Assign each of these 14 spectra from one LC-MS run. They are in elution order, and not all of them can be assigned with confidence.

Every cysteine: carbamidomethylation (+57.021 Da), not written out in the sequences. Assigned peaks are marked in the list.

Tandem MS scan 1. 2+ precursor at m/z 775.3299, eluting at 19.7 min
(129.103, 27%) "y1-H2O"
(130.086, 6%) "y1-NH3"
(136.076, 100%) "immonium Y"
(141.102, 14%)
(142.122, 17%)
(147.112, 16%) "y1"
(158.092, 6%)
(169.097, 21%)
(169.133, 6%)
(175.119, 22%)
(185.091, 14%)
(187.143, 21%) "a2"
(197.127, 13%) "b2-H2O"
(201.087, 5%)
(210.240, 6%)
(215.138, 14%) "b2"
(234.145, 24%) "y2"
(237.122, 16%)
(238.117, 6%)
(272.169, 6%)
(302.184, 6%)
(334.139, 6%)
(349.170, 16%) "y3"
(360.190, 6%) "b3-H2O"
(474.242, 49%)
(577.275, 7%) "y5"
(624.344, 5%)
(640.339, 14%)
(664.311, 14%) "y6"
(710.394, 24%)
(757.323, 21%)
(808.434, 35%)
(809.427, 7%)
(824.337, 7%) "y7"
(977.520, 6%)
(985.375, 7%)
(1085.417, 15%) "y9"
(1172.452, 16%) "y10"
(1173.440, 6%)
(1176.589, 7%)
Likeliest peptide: LTYSTCCSEVDSK
ID confidence: almost certain, 99%
Also possible: none close

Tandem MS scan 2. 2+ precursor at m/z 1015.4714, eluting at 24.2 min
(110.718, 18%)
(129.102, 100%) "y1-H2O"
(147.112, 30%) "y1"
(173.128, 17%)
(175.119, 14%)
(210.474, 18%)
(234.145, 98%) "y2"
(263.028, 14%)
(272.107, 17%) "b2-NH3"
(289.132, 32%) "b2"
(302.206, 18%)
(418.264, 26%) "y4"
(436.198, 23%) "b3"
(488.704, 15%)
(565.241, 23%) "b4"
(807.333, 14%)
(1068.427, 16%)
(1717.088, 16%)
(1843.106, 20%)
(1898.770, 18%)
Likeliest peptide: CKFEGDKSDSESLEAISK
ID confidence: highly likely, 90%
Also possible: none close

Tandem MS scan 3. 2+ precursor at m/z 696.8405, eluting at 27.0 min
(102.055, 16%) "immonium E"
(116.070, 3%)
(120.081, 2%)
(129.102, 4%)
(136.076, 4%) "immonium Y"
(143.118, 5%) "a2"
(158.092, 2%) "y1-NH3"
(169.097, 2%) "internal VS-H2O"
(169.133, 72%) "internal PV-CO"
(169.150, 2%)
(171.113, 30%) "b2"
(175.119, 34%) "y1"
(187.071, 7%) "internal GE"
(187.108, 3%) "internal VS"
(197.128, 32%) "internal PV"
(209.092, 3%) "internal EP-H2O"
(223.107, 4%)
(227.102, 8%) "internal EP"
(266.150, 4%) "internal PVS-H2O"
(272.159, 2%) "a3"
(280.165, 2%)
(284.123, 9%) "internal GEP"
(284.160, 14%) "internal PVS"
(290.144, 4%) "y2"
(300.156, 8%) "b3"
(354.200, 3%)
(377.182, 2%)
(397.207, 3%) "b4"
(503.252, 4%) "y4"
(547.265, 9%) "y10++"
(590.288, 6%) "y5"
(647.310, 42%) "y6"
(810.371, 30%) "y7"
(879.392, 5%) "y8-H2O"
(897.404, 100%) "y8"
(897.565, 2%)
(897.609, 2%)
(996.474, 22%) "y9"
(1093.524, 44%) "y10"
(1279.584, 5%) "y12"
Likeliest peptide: LGEPVSYGSNVDR
ID confidence: almost certain, 99%
Also possible: none close

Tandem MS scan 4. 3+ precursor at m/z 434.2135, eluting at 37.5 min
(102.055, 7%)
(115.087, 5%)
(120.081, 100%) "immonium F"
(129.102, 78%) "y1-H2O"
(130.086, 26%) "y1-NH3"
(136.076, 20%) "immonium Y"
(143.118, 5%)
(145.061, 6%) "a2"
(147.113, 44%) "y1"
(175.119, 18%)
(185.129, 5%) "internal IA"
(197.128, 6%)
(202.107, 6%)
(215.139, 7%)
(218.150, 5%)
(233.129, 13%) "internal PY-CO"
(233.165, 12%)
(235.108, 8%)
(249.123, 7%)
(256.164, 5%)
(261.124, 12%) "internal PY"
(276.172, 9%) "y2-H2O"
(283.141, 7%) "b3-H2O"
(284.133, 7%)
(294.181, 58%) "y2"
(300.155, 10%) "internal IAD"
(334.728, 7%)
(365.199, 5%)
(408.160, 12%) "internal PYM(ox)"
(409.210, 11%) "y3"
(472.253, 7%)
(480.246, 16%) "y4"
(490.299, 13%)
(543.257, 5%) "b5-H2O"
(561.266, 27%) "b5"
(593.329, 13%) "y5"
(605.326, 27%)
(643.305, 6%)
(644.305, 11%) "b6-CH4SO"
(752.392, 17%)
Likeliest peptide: DGKPYM(ox)IADFK
ID confidence: almost certain, 99%
Also possible: none close

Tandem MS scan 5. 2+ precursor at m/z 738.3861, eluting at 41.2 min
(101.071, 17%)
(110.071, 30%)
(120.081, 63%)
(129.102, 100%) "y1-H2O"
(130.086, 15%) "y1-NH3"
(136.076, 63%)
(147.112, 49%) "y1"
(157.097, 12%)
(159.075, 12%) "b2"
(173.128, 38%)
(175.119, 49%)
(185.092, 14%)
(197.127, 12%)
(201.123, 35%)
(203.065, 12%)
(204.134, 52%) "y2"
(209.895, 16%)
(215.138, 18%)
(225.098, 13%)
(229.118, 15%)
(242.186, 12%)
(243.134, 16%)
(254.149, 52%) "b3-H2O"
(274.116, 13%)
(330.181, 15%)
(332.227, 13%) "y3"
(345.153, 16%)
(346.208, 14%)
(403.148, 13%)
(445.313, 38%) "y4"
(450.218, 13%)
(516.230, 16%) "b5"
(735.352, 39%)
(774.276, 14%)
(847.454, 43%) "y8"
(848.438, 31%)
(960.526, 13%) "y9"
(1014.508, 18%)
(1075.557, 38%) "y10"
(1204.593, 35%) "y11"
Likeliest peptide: ASIEDLSDAELKGK
ID confidence: almost certain, 99%
Also possible: none close

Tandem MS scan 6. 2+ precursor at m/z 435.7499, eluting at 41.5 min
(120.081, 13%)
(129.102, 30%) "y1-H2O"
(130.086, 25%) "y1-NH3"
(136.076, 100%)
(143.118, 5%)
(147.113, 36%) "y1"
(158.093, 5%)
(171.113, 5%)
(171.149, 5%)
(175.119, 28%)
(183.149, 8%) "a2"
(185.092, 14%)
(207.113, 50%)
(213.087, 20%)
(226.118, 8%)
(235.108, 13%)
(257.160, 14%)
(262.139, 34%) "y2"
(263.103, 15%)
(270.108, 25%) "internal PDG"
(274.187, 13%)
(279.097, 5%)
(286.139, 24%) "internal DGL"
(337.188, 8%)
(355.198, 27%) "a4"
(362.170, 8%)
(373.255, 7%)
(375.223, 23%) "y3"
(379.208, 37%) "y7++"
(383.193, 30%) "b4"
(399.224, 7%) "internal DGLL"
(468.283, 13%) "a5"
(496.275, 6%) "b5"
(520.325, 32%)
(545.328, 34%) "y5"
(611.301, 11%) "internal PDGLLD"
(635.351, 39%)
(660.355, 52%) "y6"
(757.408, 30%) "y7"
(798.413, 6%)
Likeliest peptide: LPDGLLDK
ID confidence: almost certain, 99%
Also possible: none close
Looks chimeric with: AYDFVVR (2+), giving y1 at 175.119, b2 at 235.108, y2 at 274.187, y3 at 373.255, y4 at 520.325, y5 at 635.351, y6 at 798.413

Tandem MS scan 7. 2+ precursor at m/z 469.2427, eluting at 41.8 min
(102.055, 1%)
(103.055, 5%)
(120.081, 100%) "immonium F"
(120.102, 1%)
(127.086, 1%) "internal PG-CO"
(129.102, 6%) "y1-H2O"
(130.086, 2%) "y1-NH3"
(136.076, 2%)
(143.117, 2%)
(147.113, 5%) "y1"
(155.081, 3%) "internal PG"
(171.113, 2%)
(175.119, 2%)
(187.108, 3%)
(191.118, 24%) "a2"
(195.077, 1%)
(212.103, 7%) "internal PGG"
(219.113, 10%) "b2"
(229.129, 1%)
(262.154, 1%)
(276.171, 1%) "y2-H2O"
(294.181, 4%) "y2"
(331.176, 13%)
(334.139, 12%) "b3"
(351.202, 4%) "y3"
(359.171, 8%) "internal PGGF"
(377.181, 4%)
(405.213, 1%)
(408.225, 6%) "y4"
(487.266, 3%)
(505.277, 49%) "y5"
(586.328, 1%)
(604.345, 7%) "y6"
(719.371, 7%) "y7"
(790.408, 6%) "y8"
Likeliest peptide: FADVPGGFK
ID confidence: almost certain, 99%
Also possible: none close

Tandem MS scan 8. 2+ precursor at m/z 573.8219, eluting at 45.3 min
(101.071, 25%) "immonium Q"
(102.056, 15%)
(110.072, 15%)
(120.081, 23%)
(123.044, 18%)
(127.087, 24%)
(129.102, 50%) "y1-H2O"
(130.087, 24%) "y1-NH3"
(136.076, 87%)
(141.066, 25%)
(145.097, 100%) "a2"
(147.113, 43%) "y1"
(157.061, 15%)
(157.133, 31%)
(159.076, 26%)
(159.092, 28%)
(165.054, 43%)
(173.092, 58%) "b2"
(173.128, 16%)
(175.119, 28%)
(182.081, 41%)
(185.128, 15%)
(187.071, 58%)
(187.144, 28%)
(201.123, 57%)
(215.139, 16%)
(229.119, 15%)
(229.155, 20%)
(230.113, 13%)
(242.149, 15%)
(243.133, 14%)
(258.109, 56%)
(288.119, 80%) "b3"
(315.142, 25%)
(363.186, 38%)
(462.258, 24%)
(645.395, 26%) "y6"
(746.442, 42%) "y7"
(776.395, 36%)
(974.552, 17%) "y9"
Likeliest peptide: TADITGSLQLK
ID confidence: almost certain, 99%
Also possible: none close
Looks chimeric with: ADALWQVSEK (2+), giving b2 at 187.071, b3 at 258.109, y3 at 363.186, y4 at 462.258, y6 at 776.395

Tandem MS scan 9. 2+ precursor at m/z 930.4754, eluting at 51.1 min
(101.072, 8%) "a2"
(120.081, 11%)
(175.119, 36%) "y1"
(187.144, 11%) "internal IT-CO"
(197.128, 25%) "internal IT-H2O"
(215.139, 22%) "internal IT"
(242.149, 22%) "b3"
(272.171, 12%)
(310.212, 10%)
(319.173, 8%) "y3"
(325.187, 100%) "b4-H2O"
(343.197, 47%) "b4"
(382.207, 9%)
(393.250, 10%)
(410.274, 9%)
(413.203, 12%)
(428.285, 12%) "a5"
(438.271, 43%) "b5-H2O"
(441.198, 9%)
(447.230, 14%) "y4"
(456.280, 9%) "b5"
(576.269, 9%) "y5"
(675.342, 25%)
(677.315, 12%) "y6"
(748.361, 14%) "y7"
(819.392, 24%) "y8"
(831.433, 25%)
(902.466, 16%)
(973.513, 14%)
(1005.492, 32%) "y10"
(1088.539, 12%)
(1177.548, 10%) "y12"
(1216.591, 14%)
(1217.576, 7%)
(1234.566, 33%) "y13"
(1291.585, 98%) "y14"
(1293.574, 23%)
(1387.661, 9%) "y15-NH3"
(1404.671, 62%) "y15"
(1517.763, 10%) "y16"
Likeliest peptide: GAITIIGGGDSVAATEQSGR
ID confidence: almost certain, 99%
Also possible: none close

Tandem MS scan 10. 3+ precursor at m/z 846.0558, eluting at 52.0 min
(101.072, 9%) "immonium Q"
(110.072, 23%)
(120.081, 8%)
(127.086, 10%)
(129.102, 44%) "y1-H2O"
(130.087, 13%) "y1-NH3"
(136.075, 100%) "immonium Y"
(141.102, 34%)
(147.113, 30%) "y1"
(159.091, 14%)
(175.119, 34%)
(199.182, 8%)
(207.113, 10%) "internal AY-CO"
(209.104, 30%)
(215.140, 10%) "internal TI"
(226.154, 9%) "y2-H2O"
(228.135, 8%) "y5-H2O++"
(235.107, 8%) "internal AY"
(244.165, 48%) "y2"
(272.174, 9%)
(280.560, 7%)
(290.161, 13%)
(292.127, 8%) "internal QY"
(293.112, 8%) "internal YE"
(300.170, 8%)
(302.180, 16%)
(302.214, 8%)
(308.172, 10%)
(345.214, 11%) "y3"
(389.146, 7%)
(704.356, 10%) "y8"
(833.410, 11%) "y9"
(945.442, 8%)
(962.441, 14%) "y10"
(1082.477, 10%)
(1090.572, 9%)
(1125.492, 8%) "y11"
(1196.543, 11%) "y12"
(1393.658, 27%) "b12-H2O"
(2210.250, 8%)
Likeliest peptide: VSENQYTINYQAYEEGSSAGTPK
ID confidence: highly likely, 90%
Also possible: none close

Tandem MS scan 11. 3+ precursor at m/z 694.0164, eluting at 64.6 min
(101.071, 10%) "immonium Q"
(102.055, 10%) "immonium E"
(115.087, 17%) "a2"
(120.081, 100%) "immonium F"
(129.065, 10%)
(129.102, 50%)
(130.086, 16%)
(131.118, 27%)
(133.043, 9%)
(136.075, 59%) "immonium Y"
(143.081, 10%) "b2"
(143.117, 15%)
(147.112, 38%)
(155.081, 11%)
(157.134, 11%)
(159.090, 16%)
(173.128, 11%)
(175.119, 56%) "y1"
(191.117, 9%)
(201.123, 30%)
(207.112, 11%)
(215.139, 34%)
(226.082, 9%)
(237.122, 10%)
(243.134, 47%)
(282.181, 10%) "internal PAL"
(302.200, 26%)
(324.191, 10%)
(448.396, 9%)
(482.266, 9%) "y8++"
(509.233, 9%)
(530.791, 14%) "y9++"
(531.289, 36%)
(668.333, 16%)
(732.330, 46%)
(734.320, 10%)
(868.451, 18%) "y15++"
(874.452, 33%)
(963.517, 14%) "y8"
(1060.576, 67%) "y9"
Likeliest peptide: AADSFESLAQPPALESYKR
ID confidence: highly likely, 90%
Also possible: none close

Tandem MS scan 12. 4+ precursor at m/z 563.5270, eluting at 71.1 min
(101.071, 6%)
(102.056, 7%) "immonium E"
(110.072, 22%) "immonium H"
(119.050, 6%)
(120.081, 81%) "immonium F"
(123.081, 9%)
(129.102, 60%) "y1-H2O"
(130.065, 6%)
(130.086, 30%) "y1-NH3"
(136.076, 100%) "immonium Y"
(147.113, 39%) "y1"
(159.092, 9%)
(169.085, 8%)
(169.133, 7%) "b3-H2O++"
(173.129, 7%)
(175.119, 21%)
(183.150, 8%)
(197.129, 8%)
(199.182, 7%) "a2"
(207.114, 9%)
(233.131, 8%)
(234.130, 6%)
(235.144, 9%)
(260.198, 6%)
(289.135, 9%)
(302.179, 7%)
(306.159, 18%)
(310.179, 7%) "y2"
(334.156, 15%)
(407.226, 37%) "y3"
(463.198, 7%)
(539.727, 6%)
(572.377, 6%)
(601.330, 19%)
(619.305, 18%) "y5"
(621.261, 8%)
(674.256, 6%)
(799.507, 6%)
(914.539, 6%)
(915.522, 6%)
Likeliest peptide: LLKEGDDELFSFTHPDPYK
ID confidence: about even, 60%
Also possible: none close

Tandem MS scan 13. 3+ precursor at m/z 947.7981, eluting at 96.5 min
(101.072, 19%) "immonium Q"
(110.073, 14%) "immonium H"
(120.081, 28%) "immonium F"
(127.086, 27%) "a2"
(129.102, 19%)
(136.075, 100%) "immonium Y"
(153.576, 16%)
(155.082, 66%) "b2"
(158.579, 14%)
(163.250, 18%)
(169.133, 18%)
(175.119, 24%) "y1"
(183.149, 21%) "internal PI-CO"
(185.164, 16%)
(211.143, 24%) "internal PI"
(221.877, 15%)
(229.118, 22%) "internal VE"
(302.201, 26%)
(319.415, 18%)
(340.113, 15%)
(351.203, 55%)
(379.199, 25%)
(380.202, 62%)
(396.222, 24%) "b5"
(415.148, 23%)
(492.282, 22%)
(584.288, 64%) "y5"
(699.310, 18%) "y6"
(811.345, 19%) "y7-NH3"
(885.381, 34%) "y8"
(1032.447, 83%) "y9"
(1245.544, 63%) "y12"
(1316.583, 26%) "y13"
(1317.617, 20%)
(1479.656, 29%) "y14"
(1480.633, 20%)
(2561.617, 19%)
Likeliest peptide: GPVAATINAEPIVEYAGGVFGEDGHSQR
ID confidence: highly likely, 90%
Also possible: none close

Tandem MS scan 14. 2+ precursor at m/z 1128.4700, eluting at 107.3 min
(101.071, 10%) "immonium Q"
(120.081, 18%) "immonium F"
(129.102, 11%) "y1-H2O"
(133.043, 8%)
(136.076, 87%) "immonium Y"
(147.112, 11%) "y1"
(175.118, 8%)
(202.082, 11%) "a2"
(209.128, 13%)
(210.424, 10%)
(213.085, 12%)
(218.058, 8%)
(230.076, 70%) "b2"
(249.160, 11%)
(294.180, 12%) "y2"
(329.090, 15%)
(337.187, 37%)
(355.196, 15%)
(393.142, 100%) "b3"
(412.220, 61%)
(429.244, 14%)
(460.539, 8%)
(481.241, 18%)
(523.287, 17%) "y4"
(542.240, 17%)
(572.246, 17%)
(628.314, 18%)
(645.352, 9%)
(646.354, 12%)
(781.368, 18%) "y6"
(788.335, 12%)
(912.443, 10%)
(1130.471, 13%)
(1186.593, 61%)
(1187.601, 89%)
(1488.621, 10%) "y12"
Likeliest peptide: NDYIDFGWDSFDEETQFK
ID confidence: highly likely, 90%
Also possible: none close

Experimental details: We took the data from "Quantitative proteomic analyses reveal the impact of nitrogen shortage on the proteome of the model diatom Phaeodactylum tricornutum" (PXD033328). Sample from Phaeodactylum tricornutum. Proteolytic enzyme: trypsin. Fragmentation: HCD; instrument: Q Exactive HF.